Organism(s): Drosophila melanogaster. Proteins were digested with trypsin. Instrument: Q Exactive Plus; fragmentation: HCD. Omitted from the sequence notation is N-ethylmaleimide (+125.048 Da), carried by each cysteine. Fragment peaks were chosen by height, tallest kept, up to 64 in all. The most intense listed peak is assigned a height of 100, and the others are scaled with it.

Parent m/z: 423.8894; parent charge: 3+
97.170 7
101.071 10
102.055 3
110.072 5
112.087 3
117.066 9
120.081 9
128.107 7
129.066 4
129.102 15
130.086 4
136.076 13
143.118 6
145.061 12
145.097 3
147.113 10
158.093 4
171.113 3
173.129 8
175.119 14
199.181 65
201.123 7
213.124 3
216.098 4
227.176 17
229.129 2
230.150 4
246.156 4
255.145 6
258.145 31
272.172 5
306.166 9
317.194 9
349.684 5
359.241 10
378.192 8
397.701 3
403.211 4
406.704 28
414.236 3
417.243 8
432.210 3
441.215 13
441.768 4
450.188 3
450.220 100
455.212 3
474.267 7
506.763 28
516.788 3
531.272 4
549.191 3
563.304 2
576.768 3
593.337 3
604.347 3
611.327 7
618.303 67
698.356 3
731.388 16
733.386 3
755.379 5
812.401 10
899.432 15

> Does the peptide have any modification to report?
Modifications to report: none.

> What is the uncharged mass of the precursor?
1268.646 Da = 3 × (m/z − 1.00728).

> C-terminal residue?
R, that is, arginine.

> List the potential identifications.
SGLISGGSHDLAR, probability 0.99

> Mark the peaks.
110.072 -> imm. H, 112.087 -> imm. R-NH3, 117.066 -> a2, 143.118 -> GL-CO internal, 145.061 -> b2, 158.093 -> y1-NH3, 171.113 -> GL internal, 173.129 -> IS-CO internal, 175.119 -> y1, 199.181 -> LI-CO internal, 201.123 -> IS internal, 227.176 -> LI internal, 229.129 -> y2-NH3, 230.150 -> a3, 246.156 -> y2, 258.145 -> b3, 306.166 -> y5++, 349.684 -> y6++, 359.241 -> y3, 378.192 -> y7++, 397.701 -> y8-H2O++, 406.704 -> y8++, 441.215 -> y9-H2O++, 450.220 -> y9++, 474.267 -> y4, 506.763 -> y10++, 563.304 -> y11++, 611.327 -> y5, 698.356 -> y6, 755.379 -> y7, 812.401 -> y8, 899.432 -> y9

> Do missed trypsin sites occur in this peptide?
Count: 0.

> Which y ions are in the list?
y1, y2, y3, y4, y5, y6, y7, y8, y9, y10 and y11.

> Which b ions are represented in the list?
b2 and b3.

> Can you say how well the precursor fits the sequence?
Expected m/z 423.8897; deviation -0.7 ppm.